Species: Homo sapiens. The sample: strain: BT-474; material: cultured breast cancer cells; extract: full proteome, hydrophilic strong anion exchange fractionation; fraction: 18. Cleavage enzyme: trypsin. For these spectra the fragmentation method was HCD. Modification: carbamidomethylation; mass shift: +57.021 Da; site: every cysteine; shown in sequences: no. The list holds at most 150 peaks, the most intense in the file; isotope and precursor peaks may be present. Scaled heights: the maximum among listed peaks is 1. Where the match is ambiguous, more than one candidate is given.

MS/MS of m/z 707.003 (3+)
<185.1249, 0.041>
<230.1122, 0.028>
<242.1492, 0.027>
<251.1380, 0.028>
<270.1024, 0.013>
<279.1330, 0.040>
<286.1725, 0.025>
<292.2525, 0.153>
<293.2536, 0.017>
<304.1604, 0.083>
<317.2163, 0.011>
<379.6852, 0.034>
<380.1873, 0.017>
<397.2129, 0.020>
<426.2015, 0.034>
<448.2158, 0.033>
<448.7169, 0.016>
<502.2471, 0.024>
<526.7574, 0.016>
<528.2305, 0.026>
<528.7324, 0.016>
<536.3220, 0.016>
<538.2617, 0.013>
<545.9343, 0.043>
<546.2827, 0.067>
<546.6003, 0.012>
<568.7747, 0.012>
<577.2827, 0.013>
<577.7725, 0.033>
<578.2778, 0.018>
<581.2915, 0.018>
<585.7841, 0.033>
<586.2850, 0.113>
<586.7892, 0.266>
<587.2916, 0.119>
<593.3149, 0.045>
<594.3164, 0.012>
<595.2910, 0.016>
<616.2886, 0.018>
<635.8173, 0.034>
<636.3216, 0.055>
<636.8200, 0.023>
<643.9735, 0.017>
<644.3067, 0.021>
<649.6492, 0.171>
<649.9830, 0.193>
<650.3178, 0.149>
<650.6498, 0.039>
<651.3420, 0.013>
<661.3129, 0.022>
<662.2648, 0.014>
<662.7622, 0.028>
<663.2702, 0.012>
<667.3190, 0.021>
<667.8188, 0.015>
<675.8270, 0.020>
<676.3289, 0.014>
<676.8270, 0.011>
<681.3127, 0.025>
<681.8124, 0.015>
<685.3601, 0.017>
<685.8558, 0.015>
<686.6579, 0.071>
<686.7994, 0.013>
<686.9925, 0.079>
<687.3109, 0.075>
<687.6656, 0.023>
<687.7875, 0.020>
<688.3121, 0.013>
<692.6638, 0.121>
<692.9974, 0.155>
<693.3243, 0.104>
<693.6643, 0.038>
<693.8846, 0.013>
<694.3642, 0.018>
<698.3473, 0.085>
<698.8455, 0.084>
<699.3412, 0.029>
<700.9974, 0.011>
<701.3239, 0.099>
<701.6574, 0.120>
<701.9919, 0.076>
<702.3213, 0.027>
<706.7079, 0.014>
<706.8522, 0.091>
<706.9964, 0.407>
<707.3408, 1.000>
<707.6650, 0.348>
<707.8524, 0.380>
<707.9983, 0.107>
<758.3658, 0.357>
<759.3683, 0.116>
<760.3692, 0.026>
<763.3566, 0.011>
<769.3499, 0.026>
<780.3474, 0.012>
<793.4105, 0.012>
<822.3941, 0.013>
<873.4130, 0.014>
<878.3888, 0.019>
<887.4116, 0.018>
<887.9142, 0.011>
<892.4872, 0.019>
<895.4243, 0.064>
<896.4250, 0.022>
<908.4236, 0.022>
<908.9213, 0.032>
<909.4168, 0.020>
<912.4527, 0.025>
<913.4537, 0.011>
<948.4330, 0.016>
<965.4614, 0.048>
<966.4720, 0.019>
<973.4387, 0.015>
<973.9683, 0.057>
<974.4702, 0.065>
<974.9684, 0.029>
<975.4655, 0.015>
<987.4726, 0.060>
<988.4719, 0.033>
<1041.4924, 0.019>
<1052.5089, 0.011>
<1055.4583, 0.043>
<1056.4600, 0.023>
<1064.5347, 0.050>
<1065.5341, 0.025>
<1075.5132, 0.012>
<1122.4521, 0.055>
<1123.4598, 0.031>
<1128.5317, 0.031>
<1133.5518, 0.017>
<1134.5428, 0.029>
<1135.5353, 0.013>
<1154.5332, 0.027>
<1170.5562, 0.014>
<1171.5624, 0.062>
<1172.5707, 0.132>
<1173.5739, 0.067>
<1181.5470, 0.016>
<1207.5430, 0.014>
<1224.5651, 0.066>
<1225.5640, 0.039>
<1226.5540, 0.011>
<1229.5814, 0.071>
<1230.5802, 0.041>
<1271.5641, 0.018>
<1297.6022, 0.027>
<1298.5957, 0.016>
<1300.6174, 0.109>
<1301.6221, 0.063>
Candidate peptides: {"[Carbamyl]-EPVDREPVVCHPDLEER": 0.99}
Modifications: carbamylation on the N-terminus
Elemental formula: C88H139N27O32S
Explained intensity: 36%
Bond coverage: 10 of 16
Source protein: Tether containing UBX domain for GLUT4 (ASPSCR1, Q9BZE9)
Taxon: Homo sapiens
Measured neutral mass: 2117.987 Da
Order taken from the database: V3-E6, P7-V8, L14-E15, E16-R17
Peak assignments: 270.1024 = b2, 304.1604 = y2, 379.6852 = y6^2, 380.1873 = y6^2+i, 448.2158 = y7^2, 448.7169 = y7^2+i, 528.2305 = y8^2, 528.7324 = y8^2+i, 546.2827 = y4, 577.7725 = y9^2, 578.2778 = y9^2+i, 649.6492 = y16^3, 649.9830 = y16^3+i, 650.3178 = y16^3+2i, 650.6498 = y16^3+3i, 661.3129 = y5, 667.3190 = y11-NH3^2, 667.8188 = y11-NH3^2+i, 675.8270 = y11^2, 676.3289 = y11^2+i, 676.8270 = y11^2+2i, 681.3127 = b11^2, 681.8124 = b11^2+i, 700.9974 = parent-H2O^3, 701.3239 = parent-NH3^3, 701.6574 = parent-NH3^3+i, 701.9919 = parent-NH3^3+2i, 702.3213 = parent-NH3^3+3i, 706.9964 = parent^3, 758.3658 = y6, 759.3683 = y6+i, 760.3692 = y6+2i, 769.3499 = b6, 878.3888 = y7-NH3, 895.4243 = y7, 896.4250 = y7+i, 908.4236 = b15^2, 908.9213 = b15^2+i, 909.4168 = b15^2+2i, 948.4330 = b8-NH3, 965.4614 = b8, 966.4720 = b8+i, 973.9683 = y16^2, 974.4702 = y16^2+i, 974.9684 = y16^2+2i, 975.4655 = y16^2+3i, 1055.4583 = y8, 1056.4600 = y8+i, 1064.5347 = b9, 1065.5341 = b9+i, 1154.5332 = y9, 1207.5430 = b10-NH3, 1224.5651 = b10, 1225.5640 = b10+i